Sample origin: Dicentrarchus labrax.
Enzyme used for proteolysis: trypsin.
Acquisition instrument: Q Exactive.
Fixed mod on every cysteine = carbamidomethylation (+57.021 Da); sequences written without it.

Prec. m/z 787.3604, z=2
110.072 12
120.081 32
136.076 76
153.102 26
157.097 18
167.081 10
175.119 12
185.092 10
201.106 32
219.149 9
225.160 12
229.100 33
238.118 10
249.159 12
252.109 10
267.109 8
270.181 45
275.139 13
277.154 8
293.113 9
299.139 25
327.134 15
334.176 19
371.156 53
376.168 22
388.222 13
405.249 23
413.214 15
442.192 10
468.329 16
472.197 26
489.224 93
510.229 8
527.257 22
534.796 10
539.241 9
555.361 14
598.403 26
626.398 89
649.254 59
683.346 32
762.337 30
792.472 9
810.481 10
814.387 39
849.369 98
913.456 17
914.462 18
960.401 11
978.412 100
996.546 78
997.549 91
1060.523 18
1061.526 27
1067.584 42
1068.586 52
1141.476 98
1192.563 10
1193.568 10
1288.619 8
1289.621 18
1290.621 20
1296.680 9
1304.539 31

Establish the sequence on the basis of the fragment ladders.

The precursor m/z of 787.3604 at charge 2+ translates to a neutral mass of 1572.706 Da.

y series, C-terminal residue first, counted from water plus a proton (19.018):
y1 175.119: +156.101 = R
y? 489.224: +314.105 = unidentified residues
y? 649.254: +160.030 = C(+57.02)
y? 762.337: +113.083 = L/I
y? 849.369: +87.032 = S
y? 978.412: +129.043 = E
y? 1141.476: +163.064 = Y
y? 1304.539: +163.063 = Y
Subtract the last y ion from the whole peptide (MH+): 269.17 = a gap that may be L/I + R (this step gives no order)

Series: b; read from: N-terminus; start: a proton (1.007):
b? 157.097: +156.090 = a gap that may be R, or G + V (this step gives no order)
b? 270.181: +113.084 = L/I

Sequence with mass gaps: <gap 156.090>LYYESLC<gap 314.105>R. Each L may be isoleucine.

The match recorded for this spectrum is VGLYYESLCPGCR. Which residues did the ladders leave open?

156.090: VG, 156.090 by calculation
314.105: PGC[Carbamidomethyl], 314.105 by calculation
The peptide's calculated mass is 1572.706 Da.

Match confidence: confident, 99%
Peak identities:
* 175.119 = y1
* 489.224 = y4
* 649.254 = y5
* 762.337 = y6
* 849.369 = y7
* 978.412 = y8
* 1141.476 = y9
* 1304.539 = y10
* 157.097 = b2
* 270.181 = b3
* 472.197 = y4-NH3
* 960.401 = y8-H2O
* 334.176 = int. GLY
* 136.076 = immonium Y